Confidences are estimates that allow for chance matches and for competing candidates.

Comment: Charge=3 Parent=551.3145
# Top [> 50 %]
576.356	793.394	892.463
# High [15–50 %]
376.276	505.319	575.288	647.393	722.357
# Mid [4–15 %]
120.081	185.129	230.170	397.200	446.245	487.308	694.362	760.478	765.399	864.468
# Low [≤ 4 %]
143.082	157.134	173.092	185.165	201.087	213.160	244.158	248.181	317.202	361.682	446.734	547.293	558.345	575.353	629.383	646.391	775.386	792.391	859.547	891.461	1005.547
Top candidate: (tmt)-SEEFAVIAAEK(tmt) (very strong)
Mods: a TMT 6/10/11-plex tag on the N-terminus and a TMT 6/10/11-plex tag on K11 | Chemical formula: C69[13C]8H124N14[15N]2O23 | Share of listed intensity explained: 97% | Cleavages seen: 10 of 10 | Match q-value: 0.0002 | From protein: Megalin, isoform A (mgl, A8JTM7) | Residues: 4228-4238 | Species: Drosophila melanogaster | Neutral mass: 1650.922 Da | Stretches of unproven order: none
Identified fragments:
* 120.08 = F immonium
* 143.08 = internal AA
* 157.13 = internal IA-28
* 173.09 = internal AE-28
* 185.13 = internal IA
* 185.17 = internal VI-28
* 201.09 = internal AE
* 213.16 = internal VI
* 230.17 = cleaved tag
* 244.16 = y(2)-18^2
* 317.20 = b(1)
* 376.28 = y(1)
* 446.25 = b(2)
* 487.31 = y(2)-18
* 505.32 = y(2)
* 547.29 = a(3)
* 558.35 = y(3)-18
* 575.29 = b(3)
* 576.36 = y(3)
* 629.38 = y(4)-18
* 647.39 = y(4)
* 694.36 = a(4)
* 722.36 = b(4)
* 760.48 = y(5)
* 765.40 = a(5)
* 775.39 = b(5)-18
* 793.39 = b(5)
* 859.55 = y(6)
* 864.47 = a(6)
* 892.46 = b(6)
* 1005.55 = b(7)

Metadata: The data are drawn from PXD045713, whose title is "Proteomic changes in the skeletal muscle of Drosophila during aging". Source species: Drosophila melanogaster. Sample details: run type: fraction series; strain: w1118; material: thorax (skeletal muscle), male; mixed conditions: age 1 week and 8 weeks; fraction: 11. Cleavage enzyme: trypsin. Data were collected with HCD fragmentation on Orbitrap Fusion.